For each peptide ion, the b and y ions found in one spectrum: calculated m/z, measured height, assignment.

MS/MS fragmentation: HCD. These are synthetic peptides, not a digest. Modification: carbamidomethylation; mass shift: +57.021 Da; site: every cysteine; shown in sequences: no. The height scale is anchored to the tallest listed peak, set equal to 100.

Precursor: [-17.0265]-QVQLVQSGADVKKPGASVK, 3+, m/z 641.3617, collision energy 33
147.113 5 y1
211.108 14 b2
246.181 2 y2
333.213 2 y3
339.166 100 b3
404.250 1 y4
407.761 1 y8^2
452.250 21 b4
457.295 6 y9^2
461.272 1 y5
514.809 2 y10^2
550.327 2 y11^2
551.319 3 b5
558.325 24 y6
578.838 9 y12^2
622.354 26 y13^2
679.377 1 b6
686.383 31 y14^2
735.917 28 y15^2
792.459 11 y16^2
814.515 8 y8
856.489 1 y17^2
913.583 5 y9
1028.610 4 y10
1156.668 3 y12
1243.700 6 y13

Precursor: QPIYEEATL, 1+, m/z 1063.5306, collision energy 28
226.119 14 b2
233.150 14 y2
339.203 100 b3
433.229 7 y4
502.266 34 b4
562.272 9 y5
631.309 43 b5
725.335 45 y6
760.351 68 b6
831.388 98 b7
838.419 7 y7
932.436 70 b8
935.472 16 y8

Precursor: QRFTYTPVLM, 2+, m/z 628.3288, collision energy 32
150.058 24 y1
263.142 41 y2
399.201 7 b6^2
447.727 15 b7^2
459.264 6 y4
497.261 4 b8^2
696.346 8 b5
797.394 58 b6
993.515 100 b8
1106.599 13 b9

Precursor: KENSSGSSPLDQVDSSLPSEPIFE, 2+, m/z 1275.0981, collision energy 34
148.060 3 y1
258.145 1 b2
295.129 70 y2
372.188 2 b3
408.213 4 y3
459.220 1 b4
505.266 100 y4
546.252 3 b5
603.273 2 b6
615.784 3 b12^2
634.308 5 y5
665.318 2 b13^2
690.305 5 b7
722.831 2 b14^2
777.337 13 b8
818.393 35 y7
931.477 3 y8
987.474 5 b10
1102.501 7 b11
1230.560 3 b12
1329.628 1 b13

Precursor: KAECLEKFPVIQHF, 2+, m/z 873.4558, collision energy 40
166.086 3 y1
200.139 10 b2
303.145 100 y2
329.182 14 b3
431.204 7 y3
489.213 4 b4
544.288 7 y4
552.281 3 b9^2
602.297 9 b5
722.387 3 b12^2
731.339 15 b6
740.409 11 y6
859.434 10 b7
887.477 2 y7
1006.503 10 b8

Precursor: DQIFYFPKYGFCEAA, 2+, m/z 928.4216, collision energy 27
161.092 4 y2
244.093 100 b2
290.135 2 y3
357.177 64 b3
450.165 4 y4
504.245 23 b4
667.309 13 b5
814.377 8 b6
817.319 3 y7
945.413 4 y8
1042.466 43 y9
1189.535 19 y10
1202.588 2 b9
1352.598 7 y11

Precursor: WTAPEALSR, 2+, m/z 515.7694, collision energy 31
175.119 4 y1
262.151 6 y2
288.134 11 b2
336.687 40 y6^2
372.206 6 y7^2
375.235 6 y3
446.272 20 y4
575.315 12 y5
672.367 100 y6
743.405 78 y7
844.452 38 y8

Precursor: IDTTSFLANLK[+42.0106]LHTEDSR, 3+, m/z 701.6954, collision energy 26
229.118 34 b2
262.151 36 y2
330.166 12 b3
377.178 2 y3
514.262 8 y8^2
518.246 3 b5
570.804 3 y9^2
607.268 11 y5
627.826 26 y10^2
663.344 75 y11^2
665.314 3 b6
719.886 74 y12^2
744.327 20 y6
793.420 68 y13^2
836.936 100 y14^2
857.411 13 y7
887.460 45 y15^2
937.984 77 y16^2
995.497 58 y17^2
1027.517 8 y8
1254.644 8 y10
1325.681 9 y11

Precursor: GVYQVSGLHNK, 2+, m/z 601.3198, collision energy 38
147.113 11 y1
157.097 19 b2
261.156 48 y2
320.160 20 b3
328.180 4 y6^2
398.215 91 y3
448.219 5 b4
511.299 12 y4
523.275 3 y9^2
568.320 26 y5
655.352 100 y6
691.341 2 b7
754.421 78 y7
882.479 14 y8
1045.542 17 y9